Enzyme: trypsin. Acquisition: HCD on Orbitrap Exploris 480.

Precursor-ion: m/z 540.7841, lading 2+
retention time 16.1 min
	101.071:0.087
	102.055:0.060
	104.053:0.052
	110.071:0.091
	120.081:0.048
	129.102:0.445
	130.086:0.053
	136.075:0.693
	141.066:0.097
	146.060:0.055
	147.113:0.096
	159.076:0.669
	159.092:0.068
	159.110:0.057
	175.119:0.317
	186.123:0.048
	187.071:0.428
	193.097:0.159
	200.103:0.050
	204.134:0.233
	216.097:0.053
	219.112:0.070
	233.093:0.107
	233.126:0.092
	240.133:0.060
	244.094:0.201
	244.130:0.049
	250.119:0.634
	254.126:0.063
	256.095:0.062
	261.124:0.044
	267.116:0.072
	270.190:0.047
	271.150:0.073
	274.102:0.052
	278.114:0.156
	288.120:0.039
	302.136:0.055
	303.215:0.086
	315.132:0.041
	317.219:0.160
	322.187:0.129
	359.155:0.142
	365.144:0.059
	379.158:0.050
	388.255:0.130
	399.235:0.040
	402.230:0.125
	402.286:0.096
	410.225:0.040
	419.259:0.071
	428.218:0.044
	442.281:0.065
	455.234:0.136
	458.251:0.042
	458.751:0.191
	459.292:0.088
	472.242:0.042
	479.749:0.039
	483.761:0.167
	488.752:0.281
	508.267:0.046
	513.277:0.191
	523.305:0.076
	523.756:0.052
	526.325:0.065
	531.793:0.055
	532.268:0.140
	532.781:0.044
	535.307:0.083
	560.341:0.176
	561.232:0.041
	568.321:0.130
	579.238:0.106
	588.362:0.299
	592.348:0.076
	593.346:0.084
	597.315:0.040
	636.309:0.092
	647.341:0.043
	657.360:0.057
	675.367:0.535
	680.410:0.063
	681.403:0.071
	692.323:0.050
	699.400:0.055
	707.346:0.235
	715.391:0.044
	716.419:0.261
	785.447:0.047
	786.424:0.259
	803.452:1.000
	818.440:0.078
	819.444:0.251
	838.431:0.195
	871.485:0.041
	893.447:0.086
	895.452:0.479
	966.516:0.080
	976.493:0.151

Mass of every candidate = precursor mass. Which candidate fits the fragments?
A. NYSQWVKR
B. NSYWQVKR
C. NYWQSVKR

A. Matched ions (b and y): 11 for A, 7 for B and 8 for C.

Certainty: 99%
Fragment ions: y1 at 175.12, y2 at 303.22, y3 at 402.29, y4 at 588.36, y5 at 716.42, y6 at 803.45, y6++ at 402.23, y7 at 966.52, y7++ at 483.76, b2 at 278.11, b3 at 365.14, y5-NH3 at 699.40, y6-H2O at 785.45, y6-NH3 at 786.42, a2 at 250.12, p-NH3++ at 532.27, internal-YSQ at 379.16, immonium Q at 101.07, immonium Y at 136.08, immonium W at 159.09
Likely co-fragmented peptide: DAGYDTAAIGK, 2+, precursor 541.26. Ions: y1 at 147.11, b2 at 187.07, y2 at 204.13, b3 at 244.09, y3 at 317.22, y4 at 388.26, y5 at 459.29, y6 at 560.34, y7 at 675.37, y8 at 838.43, y9 at 895.45